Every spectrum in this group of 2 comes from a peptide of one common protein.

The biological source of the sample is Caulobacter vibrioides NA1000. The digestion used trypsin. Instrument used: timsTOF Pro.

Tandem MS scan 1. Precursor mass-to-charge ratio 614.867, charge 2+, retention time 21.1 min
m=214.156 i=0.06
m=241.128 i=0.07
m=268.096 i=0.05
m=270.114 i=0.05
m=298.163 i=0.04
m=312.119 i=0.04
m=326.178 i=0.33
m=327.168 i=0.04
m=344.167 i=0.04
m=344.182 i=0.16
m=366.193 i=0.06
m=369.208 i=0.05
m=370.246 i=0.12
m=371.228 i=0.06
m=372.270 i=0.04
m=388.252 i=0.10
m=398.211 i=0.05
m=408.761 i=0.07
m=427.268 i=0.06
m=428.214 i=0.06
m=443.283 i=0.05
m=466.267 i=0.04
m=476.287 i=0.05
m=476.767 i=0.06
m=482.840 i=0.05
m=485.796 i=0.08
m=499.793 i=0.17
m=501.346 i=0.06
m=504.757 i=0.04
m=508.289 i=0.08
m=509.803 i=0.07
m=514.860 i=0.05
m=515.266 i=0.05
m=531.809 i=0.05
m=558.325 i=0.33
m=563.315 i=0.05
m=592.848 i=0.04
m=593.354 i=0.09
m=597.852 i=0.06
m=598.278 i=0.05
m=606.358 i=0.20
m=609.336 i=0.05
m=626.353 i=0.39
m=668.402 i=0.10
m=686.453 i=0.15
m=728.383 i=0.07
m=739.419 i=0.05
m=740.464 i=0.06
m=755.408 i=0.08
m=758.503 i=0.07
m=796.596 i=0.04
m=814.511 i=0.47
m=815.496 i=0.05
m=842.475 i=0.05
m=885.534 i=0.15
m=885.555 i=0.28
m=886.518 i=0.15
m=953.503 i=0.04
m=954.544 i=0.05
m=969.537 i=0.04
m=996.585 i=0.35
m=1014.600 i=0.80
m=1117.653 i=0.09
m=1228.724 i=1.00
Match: LTEAGAK(cam)IQIK, 90%
Fragment matches: 344.182 (b3), 370.246 (y3-H2O), 371.228 (y3-NH3), 388.252 (y3), 427.268 (internal-K(cam)IQ), 443.283 (y8 2+), 476.767 (b9-NH3 2+), 501.346 (y4), 558.325 (y10 2+), 606.358 (parent-NH3 2+), 686.453 (y5), 728.383 (b7), 740.464 (y6-NH3), 814.511 (y7), 885.555 (y8), 969.537 (b9), 996.585 (y9-H2O), 1014.600 (y9), 1228.724 (parent)

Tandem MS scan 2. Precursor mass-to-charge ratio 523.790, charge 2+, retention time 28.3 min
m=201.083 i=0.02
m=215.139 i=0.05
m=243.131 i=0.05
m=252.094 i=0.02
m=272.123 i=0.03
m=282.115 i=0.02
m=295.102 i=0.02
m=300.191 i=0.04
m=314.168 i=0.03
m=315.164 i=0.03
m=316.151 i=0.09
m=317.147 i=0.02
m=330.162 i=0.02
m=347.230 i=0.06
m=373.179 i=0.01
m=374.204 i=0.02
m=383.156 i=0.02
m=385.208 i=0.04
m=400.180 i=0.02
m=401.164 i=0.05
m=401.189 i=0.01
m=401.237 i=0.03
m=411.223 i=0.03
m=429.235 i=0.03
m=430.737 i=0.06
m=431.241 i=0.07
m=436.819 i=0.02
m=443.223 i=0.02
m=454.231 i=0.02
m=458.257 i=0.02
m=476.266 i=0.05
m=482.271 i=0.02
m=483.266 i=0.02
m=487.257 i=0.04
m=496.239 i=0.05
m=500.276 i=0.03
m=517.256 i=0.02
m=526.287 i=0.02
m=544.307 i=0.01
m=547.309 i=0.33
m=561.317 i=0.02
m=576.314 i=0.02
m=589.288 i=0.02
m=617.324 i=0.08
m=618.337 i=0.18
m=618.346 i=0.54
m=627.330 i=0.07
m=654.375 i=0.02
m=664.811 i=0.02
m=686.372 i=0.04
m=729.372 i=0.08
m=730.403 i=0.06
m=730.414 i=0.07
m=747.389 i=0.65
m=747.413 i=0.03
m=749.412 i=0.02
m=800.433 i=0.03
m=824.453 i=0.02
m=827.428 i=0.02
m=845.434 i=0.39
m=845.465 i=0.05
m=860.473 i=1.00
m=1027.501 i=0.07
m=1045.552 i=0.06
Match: SVLEAAELSK, 99%
Fragment matches: 272.123 (internal-EAA), 300.191 (b3), 347.230 (y3), 374.204 (y7 2+), 385.208 (internal-LEAA), 401.164 (internal-EAAE), 401.237 (a4), 411.223 (b4-H2O), 429.235 (b4), 430.737 (y8 2+), 458.257 (y4-H2O), 476.266 (y4), 500.276 (b5), 547.309 (y5), 618.346 (y6), 729.372 (y7-H2O), 747.389 (y7), 860.473 (y8)

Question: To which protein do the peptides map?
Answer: Large ribosomal subunit protein bL12 (rplL, B8GZW2).

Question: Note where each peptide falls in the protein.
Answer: SVLEAAELSK (15-24), LTEAGAKIQIK (117-127).

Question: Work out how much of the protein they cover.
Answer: That is 21 of 127 residues, so 17%.